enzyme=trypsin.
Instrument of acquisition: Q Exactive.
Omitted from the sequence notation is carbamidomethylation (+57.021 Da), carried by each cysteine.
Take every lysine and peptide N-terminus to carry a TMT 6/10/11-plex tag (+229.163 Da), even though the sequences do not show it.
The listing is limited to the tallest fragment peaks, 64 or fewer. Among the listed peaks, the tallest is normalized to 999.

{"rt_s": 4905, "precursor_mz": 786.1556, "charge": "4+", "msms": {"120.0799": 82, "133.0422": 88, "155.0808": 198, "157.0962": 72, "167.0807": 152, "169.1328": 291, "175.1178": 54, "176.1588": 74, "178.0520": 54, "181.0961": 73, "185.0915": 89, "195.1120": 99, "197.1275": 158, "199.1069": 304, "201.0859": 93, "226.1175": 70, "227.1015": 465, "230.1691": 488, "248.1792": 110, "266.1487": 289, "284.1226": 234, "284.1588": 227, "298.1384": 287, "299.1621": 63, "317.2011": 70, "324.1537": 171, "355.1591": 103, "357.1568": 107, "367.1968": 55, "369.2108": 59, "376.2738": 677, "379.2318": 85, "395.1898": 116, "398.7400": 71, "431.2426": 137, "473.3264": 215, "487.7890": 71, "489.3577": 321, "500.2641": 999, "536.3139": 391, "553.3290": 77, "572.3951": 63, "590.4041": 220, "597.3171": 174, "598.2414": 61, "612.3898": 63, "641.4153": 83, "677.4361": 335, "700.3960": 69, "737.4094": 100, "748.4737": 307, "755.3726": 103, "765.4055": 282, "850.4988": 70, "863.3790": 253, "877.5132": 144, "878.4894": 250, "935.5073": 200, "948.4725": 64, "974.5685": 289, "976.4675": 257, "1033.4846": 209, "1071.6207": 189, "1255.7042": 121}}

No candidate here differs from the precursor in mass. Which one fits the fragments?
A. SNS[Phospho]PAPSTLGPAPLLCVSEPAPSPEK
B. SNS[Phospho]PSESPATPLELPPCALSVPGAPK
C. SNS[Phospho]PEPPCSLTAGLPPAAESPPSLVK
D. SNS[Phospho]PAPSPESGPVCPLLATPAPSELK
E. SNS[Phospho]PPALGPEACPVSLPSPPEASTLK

Which one? E, SNS[Phospho]PPALGPEACPVSLPSPPEASTLK. The number of matched b and y ions is 5 for A, 5 for B, 4 for C, 8 for D and 17 for E.

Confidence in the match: confident
Annotation:
- b3-H3PO4, 500.2641
- y1, 376.2738
- tag ion, 230.1691
- internal-PE, 227.1015
- y8++, 536.3139
- y4, 677.4361
- y2, 489.3577
- y5, 748.4737
- internal-PE-CO, 199.1069
- internal-PV-CO, 169.1328
- internal-PPA, 266.1487
- y7, 974.5685
- internal-PEA, 298.1384
- b6-H3PO4, 765.4055
- b7, 976.4675
- b6, 863.3790
- b7-H3PO4, 878.4894
- internal-GPE, 284.1226
- internal-PVS, 284.1588
- y3, 590.4041
- b8, 1033.4846
- b8-H3PO4, 935.5073
- internal-GP, 155.0808
- y8, 1071.6207
- b4-H3PO4, 597.3171
- internal-PPE, 324.1537
- internal-PV, 197.1275
- internal-PS-H2O, 167.0807
- y6, 877.5132
- b2, 431.2426
- y10, 1255.7042
- internal-PPEA, 395.1898
- internal-CPV, 357.1568
- internal-GPEA, 355.1591
- internal-PP, 195.1120
- internal-EA, 201.0859
- internal-PS, 185.0915
- imm C(cam), 133.0422
- internal-PPAL, 379.2318
- internal-PS-CO, 157.0962
- y7++, 487.7890
- b1, 317.2011
- a7, 948.4725
- y3-H2O, 572.3951
- b3, 598.2414